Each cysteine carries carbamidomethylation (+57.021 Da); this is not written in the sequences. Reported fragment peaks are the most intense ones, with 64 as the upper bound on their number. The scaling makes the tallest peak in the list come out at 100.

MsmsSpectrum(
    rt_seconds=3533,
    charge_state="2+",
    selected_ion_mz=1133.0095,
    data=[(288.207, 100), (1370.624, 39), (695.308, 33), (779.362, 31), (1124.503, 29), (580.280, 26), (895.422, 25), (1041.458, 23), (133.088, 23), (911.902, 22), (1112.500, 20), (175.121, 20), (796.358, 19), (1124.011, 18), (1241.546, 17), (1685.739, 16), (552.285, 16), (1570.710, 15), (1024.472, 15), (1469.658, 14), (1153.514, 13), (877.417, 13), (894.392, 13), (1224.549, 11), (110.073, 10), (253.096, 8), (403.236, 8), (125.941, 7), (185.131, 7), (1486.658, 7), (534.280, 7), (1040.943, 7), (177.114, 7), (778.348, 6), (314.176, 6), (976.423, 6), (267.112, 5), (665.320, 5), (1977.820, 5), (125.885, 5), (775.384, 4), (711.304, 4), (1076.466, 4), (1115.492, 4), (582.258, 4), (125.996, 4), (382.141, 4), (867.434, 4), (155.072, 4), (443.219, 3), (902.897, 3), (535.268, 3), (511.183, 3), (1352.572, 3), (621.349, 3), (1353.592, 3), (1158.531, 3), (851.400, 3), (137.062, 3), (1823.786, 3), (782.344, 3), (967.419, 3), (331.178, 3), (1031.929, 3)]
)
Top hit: LAEEHDTVEEAFDNMMDIR (prob. 0.99)
Elemental formula: C94H145N25O36S2
Monoisotopic mass: 2263.9725 Da
Mass error: +14.1 ppm
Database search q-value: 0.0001
Protein match: ATP synthase subunit delta (atpH, A0AAW9K4M0)
Protein positions: 19-37
Protein's organism: Carnobacterium maltaromaticum
Neutral mass: 2264.004 Da
Stretches of unproven order: none
Peak assignments: imm. H at 110.073 | y1 at 175.121 | b2 at 185.131 | internal HD at 253.096 | internal EH at 267.112 | y2 at 288.207 | b3 at 314.176 | internal EHD at 382.141 | y3 at 403.236 | b4 at 443.219 | internal EEHD at 511.183 | y4 at 534.280 | a5 at 552.285 | b5 at 580.280 | y5 at 665.320 | b6 at 695.308 | b7-H2O at 778.348 | y6 at 779.362 | b7 at 796.358 | a8 at 867.434 | b8-H2O at 877.417 | y7 at 894.392 | b8 at 895.422 | y15-H2O 2+ at 902.897 | y15 2+ at 911.902 | y16-H2O 2+ at 967.419 | y16 2+ at 976.423 | b9 at 1024.472 | y17 2+ at 1040.943 | y8 at 1041.458 | y18 2+ at 1076.466 | y9 at 1112.500 | precursor-H2O 2+ at 1124.011 | precursor-NH3 2+ at 1124.503 | b10 at 1153.514 | b11 at 1224.549 | y10 at 1241.546 | y11-H2O at 1352.572 | y12 at 1469.658 | b13 at 1486.658 | y13 at 1570.710 | y14 at 1685.739 | b17 at 1977.820

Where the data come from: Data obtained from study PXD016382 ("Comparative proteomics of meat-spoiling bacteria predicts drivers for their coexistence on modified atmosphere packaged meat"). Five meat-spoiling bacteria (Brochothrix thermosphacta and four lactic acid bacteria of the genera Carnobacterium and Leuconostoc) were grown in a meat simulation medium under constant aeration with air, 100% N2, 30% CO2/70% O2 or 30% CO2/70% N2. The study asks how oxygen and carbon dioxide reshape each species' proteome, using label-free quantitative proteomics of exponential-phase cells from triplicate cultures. Sample conditions: material: bacterial cells; medium: meat simulation medium; time: exponential growth phase. Digestion was done with trypsin. The spectra come from Q Exactive HF-X, and fragmentation was by HCD.